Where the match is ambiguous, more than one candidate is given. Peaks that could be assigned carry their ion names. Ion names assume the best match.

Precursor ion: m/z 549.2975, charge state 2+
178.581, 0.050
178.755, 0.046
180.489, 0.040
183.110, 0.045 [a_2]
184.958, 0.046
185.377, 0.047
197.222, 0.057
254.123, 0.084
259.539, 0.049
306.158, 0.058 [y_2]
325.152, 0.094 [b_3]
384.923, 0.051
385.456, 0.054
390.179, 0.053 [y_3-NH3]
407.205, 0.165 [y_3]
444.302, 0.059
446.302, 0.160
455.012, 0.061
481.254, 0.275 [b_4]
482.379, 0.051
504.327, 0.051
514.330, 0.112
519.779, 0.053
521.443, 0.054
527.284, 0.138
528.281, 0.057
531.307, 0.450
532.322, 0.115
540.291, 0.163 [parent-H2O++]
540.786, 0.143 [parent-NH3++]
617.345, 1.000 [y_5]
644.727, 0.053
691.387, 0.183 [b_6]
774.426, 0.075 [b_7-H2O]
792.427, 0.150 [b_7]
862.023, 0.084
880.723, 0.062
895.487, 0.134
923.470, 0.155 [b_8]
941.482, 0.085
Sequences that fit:
1) [Gln->pyro-Glu]-QVNRPLTMR, probability 0.99
Precursor mass error: -0.6 ppm
Share of listed intensity explained: 53%
Bond coverage: 5 of 8
Protein: Erythroid transcription factor (GATA1, P15976)
Measured neutral mass: 1096.580 Da

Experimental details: The origin of the sample is Homo sapiens. Experimental condition: material: peripheral blood mononuclear cells; clinical group: acute myeloid leukemia; extract: HLA-bound peptides (immunoprecipitation). There was no protease digestion in this experiment. Fragmentation mode: CID.